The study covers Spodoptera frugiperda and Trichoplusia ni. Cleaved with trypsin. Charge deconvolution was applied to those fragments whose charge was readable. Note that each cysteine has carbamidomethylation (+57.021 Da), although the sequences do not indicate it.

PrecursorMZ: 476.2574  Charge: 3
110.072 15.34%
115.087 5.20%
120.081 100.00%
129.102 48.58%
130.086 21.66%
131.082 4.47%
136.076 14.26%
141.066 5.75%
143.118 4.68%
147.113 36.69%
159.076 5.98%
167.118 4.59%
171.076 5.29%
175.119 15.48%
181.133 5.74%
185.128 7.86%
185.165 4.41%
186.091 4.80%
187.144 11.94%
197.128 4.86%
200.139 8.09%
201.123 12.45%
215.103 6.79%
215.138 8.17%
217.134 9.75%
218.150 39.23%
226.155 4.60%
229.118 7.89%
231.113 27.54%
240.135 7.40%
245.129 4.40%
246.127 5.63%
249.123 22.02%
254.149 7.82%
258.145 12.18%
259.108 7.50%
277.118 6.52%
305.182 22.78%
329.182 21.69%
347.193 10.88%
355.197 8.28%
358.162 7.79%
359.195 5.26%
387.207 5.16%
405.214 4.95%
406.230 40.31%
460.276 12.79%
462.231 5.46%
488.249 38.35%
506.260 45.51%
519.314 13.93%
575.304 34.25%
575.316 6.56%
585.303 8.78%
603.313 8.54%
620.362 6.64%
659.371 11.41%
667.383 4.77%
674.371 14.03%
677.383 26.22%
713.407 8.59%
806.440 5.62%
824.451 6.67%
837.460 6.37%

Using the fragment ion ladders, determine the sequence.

With a charge of 3+, the precursor at m/z 476.2574 amounts to 1425.750 Da as a neutral molecule.

Take water plus a proton (19.018) as the start and read the y series from the C-terminus:
y1 147.113: +128.095 = K
y2 218.150: +71.037 = A
y3 305.182: +87.032 = S
y4 406.230: +101.048 = T
y5 519.314: +113.084 = L/I
y6 620.362: +101.048 = T
y7 677.383: +57.021 = G
y8 824.451: +147.068 = F
Going from the last y ion to the whole peptide (MH+): 602.31 = a stretch that the mass alone does not identify

b series, N-terminal residue first, counted from a proton (1.007):
b2 258.145: +257.138 = possibly E + K, or R + T (order not shown)
b3 405.214: +147.069 = F
b4 506.260: +101.046 = T
b5 603.313: +97.053 = P

Together the steps give (257.138 Da)FTPFGTLTSAK, with each open stretch written as its mass. Each L may be isoleucine.

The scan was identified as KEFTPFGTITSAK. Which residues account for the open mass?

The gap of 257.138 is KE, calculated 257.138.
Total: 1425.750 Da calculated, 1425.750 Da from the precursor.

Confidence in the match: 0.99
Annotated peaks: 120.08 immonium F, 129.10 y1-H2O, 506.26 b4, 406.23 y4, 218.15 y2, 488.25 b4-H2O, 147.11 y1, 231.11 int(FT-H2O), 677.38 y7, 305.18 y3, 249.12 int(FT), 130.09 y1-NH3, 519.31 y5, 201.12 y2-NH3, 258.15 b2, 187.14 int(TI-CO), 659.37 y7-H2O, 217.13 int(PF-CO), 603.31 b5, 215.14 int(TI), 200.14 y2-H2O, 259.11 int(EF-H2O), 240.14 b2-H2O, 824.45 y8, 620.36 y6, 575.32 a5, 277.12 int(EF), 159.08 int(GT), 141.07 int(GT-H2O), 806.44 y8-H2O, 387.21 b3-H2O, 405.21 b3, 197.13 int(TI-H2O), 131.08 int(GT-CO), 245.13 int(PF)